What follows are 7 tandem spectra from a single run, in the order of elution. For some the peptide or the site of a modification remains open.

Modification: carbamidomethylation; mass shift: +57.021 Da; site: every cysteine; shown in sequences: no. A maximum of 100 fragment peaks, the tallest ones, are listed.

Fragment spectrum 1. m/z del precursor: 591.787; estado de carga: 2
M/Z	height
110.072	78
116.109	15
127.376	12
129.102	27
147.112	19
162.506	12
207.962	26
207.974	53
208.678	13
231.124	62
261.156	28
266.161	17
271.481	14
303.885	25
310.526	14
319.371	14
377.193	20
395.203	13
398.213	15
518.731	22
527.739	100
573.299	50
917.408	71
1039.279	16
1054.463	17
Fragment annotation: 110.072 -> imm H, 129.102 -> y1-H2O+, 147.112 -> y1+, 261.156 -> y2+, 266.161 -> b2+, 377.193 -> b3-H2O+, 395.203 -> b3+, 398.213 -> y3+, 518.731 -> b8++, 527.739 -> y8++, 917.408 -> y7+, 1054.463 -> y8+
Matches:
* KHEW(+3.99)EAHNK: 85%

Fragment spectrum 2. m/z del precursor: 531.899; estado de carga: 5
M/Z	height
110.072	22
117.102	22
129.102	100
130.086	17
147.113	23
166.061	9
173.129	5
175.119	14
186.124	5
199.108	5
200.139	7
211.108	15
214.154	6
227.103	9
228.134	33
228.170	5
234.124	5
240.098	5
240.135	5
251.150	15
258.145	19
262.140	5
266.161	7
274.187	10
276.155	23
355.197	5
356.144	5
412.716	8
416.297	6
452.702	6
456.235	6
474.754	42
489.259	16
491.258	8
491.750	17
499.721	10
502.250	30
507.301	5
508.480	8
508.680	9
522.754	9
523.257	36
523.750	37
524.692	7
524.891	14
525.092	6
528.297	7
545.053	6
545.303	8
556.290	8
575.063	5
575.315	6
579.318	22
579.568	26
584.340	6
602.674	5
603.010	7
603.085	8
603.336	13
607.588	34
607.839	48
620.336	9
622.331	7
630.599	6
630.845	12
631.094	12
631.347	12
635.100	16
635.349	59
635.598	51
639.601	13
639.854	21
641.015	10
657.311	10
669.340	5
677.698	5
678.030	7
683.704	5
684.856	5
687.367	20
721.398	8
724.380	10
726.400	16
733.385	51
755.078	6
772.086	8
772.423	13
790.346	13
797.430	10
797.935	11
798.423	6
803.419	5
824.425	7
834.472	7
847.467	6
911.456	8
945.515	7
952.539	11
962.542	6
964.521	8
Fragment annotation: 110.072 -> imm H, 129.102 -> y1-H2O+, 130.086 -> y1-NH3+, 147.113 -> y1+, 200.139 -> a2+, 211.108 -> b2-NH3+, 228.134 -> b2+, 258.145 -> y2-H2O+, 276.155 -> y2+, 355.197 -> KPE internal, 356.144 -> PEE internal, 412.716 -> y7++, 456.235 -> y8++, 489.259 -> y13+++, 502.250 -> y4+, 507.301 -> QIHK internal, 528.297 -> parent-NH3^5, 556.290 -> y10++, 602.674 -> y16+++, 603.010 -> y16+++ isotope, 620.336 -> y11++, 641.015 -> y17+++, 683.704 -> y18+++, 684.856 -> y12++, 687.367 -> y6+, 724.380 -> y13-H2O++, 726.400 -> y19+++, 733.385 -> y13++, 772.086 -> y20+++, 772.423 -> y20+++ isotope, 797.430 -> y14++, 797.935 -> y14++ isotope, 824.425 -> y7+, 911.456 -> y8+, 945.515 -> b8-NH3+, 962.542 -> b8+
Matches:
* VQIHKQDIVKPEKTVSHGKPEEK with an M+1 precursor: 99%

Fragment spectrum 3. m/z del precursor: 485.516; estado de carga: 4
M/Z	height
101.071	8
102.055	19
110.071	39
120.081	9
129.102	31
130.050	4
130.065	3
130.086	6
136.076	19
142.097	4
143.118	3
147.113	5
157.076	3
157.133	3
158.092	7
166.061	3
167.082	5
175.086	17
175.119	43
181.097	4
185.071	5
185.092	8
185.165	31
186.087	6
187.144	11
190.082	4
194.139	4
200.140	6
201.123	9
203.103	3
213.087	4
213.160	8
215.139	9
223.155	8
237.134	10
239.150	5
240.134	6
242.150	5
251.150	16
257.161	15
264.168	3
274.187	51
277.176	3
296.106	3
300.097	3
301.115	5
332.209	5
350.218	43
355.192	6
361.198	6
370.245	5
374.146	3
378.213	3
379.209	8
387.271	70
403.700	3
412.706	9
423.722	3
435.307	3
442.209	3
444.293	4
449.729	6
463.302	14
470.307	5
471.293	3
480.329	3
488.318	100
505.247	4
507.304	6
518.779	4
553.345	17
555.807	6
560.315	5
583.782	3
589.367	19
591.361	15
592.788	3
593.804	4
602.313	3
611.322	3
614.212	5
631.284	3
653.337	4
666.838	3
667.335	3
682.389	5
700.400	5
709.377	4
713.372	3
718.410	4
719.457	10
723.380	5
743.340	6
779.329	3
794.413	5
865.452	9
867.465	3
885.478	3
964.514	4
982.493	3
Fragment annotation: 101.071 -> imm Q, 102.055 -> imm E, 110.071 -> imm H, 158.092 -> y1-NH3+, 175.119 -> y1+, 185.092 -> TT-H2O internal, 185.165 -> a2+, 186.087 -> GQ internal, 187.144 -> TL-CO internal, 194.139 -> y3++, 203.103 -> TT internal, 213.160 -> b2+, 215.139 -> TL internal, 223.155 -> HL-CO internal, 237.134 -> VH internal, 242.150 -> LQ internal, 251.150 -> HL internal, 257.161 -> y2-NH3+, 274.187 -> y2+, 301.115 -> DGQ internal, 332.209 -> b3-H2O+, 350.218 -> b3+, 370.245 -> y3-NH3+, 379.209 -> HLQ internal, 387.271 -> y3+, 435.307 -> a4+, 463.302 -> b4+, 470.307 -> y4-H2O+, 471.293 -> y4-NH3+, 488.318 -> y4+, 507.304 -> HLQK internal, 518.779 -> b8++, 589.367 -> y5+, 591.361 -> b5+, 602.313 -> b10-H2O++, 611.322 -> b10++, 666.838 -> b11-H2O++, 667.335 -> b11-NH3++, 700.400 -> y6-H2O+, 718.410 -> y6+, 719.457 -> b6+, 885.478 -> y8-H2O+
Matches:
* LVHLQKW(+15.99)DGQETTLVR: 70%

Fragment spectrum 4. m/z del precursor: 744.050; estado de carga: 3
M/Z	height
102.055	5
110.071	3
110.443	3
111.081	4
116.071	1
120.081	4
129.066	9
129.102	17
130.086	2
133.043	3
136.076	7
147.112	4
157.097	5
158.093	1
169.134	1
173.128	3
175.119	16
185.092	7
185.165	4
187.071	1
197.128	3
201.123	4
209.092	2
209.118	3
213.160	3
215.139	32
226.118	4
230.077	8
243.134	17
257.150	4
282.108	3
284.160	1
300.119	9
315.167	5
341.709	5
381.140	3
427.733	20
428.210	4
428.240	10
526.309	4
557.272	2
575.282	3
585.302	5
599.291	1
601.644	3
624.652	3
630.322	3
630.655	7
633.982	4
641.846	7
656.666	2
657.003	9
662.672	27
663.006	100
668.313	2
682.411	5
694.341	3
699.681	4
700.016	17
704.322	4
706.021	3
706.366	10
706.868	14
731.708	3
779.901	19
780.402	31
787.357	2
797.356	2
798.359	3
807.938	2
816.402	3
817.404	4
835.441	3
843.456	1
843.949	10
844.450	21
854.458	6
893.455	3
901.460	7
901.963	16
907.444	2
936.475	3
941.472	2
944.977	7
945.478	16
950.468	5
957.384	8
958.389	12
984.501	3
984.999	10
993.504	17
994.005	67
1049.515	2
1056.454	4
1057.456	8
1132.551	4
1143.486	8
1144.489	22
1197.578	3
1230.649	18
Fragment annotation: 102.055 -> imm E, 110.071 -> imm H, 120.081 -> imm F, 158.093 -> y1-NH3+, 175.119 -> y1+, 215.139 -> a2+, 243.134 -> b2+, 282.108 -> PSD-H2O internal, 300.119 -> PSD internal, 341.709 -> y5++, 427.733 -> y7++, 428.210 -> PSDK internal, 526.309 -> y4+, 575.282 -> PSDKF internal, 585.302 -> y10++, 630.322 -> y16+++, 630.655 -> y16+++ isotope, 641.846 -> y11++, 662.672 -> y17+++, 663.006 -> y17+++ isotope, 682.411 -> y5+, 704.322 -> PSDKFE internal, 706.366 -> y12++, 706.868 -> y12++ isotope, 779.901 -> y13++, 780.402 -> y13++ isotope, 817.404 -> b7+, 835.441 -> y14-NH3++, 843.949 -> y14++, 844.450 -> y14++ isotope, 854.458 -> y7+, 901.460 -> y15++, 901.963 -> y15++ isotope, 944.977 -> y16++, 945.478 -> y16++ isotope, 984.501 -> y17-H2O++, 984.999 -> y17-NH3++, 993.504 -> y17++, 994.005 -> y17++ isotope, 1049.515 -> y18-NH3++
Matches:
* LEPSDKFEISIDGDRHTLR with an M+2 precursor: 99%

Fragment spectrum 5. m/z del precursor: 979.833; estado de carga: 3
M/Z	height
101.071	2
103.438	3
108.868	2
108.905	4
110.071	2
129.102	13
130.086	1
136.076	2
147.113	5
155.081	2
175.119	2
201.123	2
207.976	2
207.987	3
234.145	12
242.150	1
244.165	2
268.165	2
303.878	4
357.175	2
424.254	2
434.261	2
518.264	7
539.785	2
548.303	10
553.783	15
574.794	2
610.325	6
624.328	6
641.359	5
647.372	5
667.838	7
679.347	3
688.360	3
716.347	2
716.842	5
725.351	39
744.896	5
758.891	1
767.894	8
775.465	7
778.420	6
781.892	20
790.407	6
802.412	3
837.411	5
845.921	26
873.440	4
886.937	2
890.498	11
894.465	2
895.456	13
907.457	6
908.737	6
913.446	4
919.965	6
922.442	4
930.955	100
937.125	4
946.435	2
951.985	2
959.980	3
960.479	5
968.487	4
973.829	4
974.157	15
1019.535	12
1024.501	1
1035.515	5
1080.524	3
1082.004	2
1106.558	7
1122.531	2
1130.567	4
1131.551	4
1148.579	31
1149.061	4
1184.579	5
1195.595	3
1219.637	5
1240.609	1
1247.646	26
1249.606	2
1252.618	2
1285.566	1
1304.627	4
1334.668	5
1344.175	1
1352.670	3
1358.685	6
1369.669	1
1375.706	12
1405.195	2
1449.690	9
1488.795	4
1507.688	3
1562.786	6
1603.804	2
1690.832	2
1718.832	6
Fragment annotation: 101.071 -> imm Q, 110.071 -> imm H, 129.102 -> y1-H2O+, 130.086 -> y1-NH3+, 147.113 -> y1+, 201.123 -> SL internal, 234.145 -> y2+, 242.150 -> LQ internal, 357.175 -> DLQ internal, 424.254 -> b4-NH3+, 434.261 -> y4+, 518.264 -> b9++, 548.303 -> y5+, 553.783 -> b10++, 574.794 -> y10++, 610.325 -> b11++, 624.328 -> y11++, 641.359 -> b6+, 647.372 -> y6+, 667.838 -> b12++, 679.347 -> y12-H2O++, 688.360 -> y12++, 716.347 -> b13-H2O++, 716.842 -> b13-NH3++, 725.351 -> b13++, 744.896 -> y13++, 775.465 -> y7+, 778.420 -> b7+, 781.892 -> b14++, 802.412 -> y14++, 837.411 -> b15-NH3++, 845.921 -> b15++, 886.937 -> b16-NH3++, 890.498 -> y8+, 895.456 -> b16++, 907.457 -> b8+, 951.985 -> y17++, 959.980 -> b17++, 960.479 -> b17++ isotope, 973.829 -> parent-H2O+++, 974.157 -> parent-NH3+++, 1019.535 -> y9+, 1024.501 -> b18++, 1035.515 -> b9+, 1080.524 -> y19++, 1082.004 -> b19++, 1106.558 -> b10+, 1130.567 -> y10-H2O+, 1131.551 -> y10-NH3+, 1148.579 -> y10+, 1149.061 -> y20++, 1184.579 -> y21++, 1195.595 -> b21++, 1219.637 -> b11+, 1247.646 -> y11+, 1252.618 -> b22++, 1304.627 -> y23-NH3++, 1334.668 -> b12+, 1344.175 -> b24-NH3++, 1352.670 -> b24++, 1358.685 -> y12-NH3+, 1369.669 -> y24++, 1375.706 -> y12+, 1405.195 -> y25++, 1449.690 -> b13+, 1488.795 -> y13+, 1562.786 -> b14+, 1603.804 -> y14+, 1690.832 -> b15+, 1718.832 -> y15+
Matches:
* KALQEAHQ(+0.98)QALDDLQVEEDKVNSLSK: 85%
* KALQEAHQQ(+0.98)ALDDLQVEEDKVNSLSK: 15%
Localization is not certain.

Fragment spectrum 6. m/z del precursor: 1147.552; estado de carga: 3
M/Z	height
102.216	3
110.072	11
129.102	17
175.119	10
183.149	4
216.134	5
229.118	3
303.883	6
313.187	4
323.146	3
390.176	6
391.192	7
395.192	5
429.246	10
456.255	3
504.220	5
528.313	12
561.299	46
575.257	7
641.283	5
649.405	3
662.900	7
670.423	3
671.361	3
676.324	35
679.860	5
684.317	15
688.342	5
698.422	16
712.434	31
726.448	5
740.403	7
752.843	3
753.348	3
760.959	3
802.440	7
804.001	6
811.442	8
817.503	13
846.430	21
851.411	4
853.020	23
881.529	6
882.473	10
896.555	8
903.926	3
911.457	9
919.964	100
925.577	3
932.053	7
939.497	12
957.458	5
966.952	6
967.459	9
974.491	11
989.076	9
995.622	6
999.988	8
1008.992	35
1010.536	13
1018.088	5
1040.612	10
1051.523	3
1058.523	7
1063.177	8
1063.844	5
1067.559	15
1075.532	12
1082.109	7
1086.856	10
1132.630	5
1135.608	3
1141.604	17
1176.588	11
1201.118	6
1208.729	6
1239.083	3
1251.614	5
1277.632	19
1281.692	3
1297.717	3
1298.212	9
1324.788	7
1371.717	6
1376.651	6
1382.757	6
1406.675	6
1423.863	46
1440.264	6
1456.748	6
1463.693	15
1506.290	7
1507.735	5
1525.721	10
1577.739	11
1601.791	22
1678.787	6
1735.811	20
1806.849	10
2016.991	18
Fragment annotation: 110.072 -> imm H, 390.176 -> y3+, 456.255 -> b4+, 504.220 -> y4+, 575.257 -> y5+, 679.860 -> b13++, 688.342 -> y6+, 740.403 -> b7+, 811.442 -> b8+, 851.411 -> y7+, 882.473 -> b9+, 966.952 -> b19++, 967.459 -> b19++ isotope, 1010.536 -> b10+, 1051.523 -> y9+, 1067.559 -> b11+, 1406.675 -> y28++
Matches:
* RAEVNGLAAQGKYEGSGEDGGAAAQSLYIANHAY with an M+2 precursor: 70%
* RAEVNGLAAQGKYEGSGEDGGAAAQ(+0.98)SLYIANHAY with an M+1 precursor: 20%
Either deamidation, or the instrument picked a heavier isotope.

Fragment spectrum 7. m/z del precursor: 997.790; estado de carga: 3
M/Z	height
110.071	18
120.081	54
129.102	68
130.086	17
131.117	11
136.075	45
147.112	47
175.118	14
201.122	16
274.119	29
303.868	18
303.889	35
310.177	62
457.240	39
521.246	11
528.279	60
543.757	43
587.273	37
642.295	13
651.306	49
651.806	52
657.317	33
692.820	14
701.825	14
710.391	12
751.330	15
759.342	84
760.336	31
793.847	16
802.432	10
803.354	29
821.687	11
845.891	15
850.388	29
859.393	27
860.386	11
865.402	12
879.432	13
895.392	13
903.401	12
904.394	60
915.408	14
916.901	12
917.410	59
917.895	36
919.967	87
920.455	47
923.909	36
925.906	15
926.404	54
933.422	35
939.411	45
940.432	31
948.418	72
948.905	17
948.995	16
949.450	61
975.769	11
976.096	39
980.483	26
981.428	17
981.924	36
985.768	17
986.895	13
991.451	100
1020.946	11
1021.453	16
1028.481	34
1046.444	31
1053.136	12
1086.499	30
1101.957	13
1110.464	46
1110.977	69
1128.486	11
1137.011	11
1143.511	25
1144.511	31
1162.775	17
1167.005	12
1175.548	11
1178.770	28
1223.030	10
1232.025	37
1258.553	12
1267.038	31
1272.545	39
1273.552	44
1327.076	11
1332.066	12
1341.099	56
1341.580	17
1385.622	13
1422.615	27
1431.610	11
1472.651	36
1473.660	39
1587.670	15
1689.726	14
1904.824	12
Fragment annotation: 110.071 -> imm H, 120.081 -> imm F, 129.102 -> y1-H2O+, 130.086 -> y1-NH3+, 136.075 -> imm Y, 147.112 -> y1+, 201.122 -> SL internal, 310.177 -> y2+, 457.240 -> y3+, 528.279 -> y4+, 543.757 -> b8++, 587.273 -> b9++, 642.295 -> b10-H2O++, 651.306 -> b10++, 651.806 -> b10++ isotope, 657.317 -> y5+, 692.820 -> b11-H2O++, 701.825 -> b11++, 759.342 -> b12++, 793.847 -> b13-H2O++, 850.388 -> b14-H2O++, 859.393 -> b14++, 915.408 -> b15-NH3++, 923.909 -> b15++, 949.450 -> b7+, 981.428 -> b16++, 981.924 -> b16++ isotope, 991.451 -> parent-NH3+++, 1020.946 -> y17++, 1021.453 -> y17++ isotope, 1028.481 -> y8+, 1086.499 -> b8+, 1101.957 -> b18-NH3++, 1110.464 -> b18++, 1143.511 -> y9+, 1144.511 -> y9+ isotope, 1167.005 -> b19++, 1223.030 -> b20-NH3++, 1258.553 -> b21-NH3++, 1267.038 -> b21++, 1272.545 -> y10+, 1273.552 -> y10+ isotope, 1332.066 -> b22-NH3++, 1385.622 -> y11+, 1422.615 -> y23-NH3++, 1472.651 -> y12+, 1473.660 -> y12+ isotope, 1587.670 -> b13-NH3+
Matches:
* KIFRECDHSQTDSLEDEEIEAFYK with an M+2 precursor: 99%

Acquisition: Species sampled: Homo sapiens. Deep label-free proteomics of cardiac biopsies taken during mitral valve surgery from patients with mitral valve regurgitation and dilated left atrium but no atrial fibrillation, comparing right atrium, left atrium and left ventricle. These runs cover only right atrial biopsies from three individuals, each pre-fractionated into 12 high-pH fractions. Recorded for this sample: material: right atrium biopsy; clinical group: mitral valve regurgitation; fraction: 10. The protease here was trypsin. MS2 spectra: HCD, acquired on Q Exactive.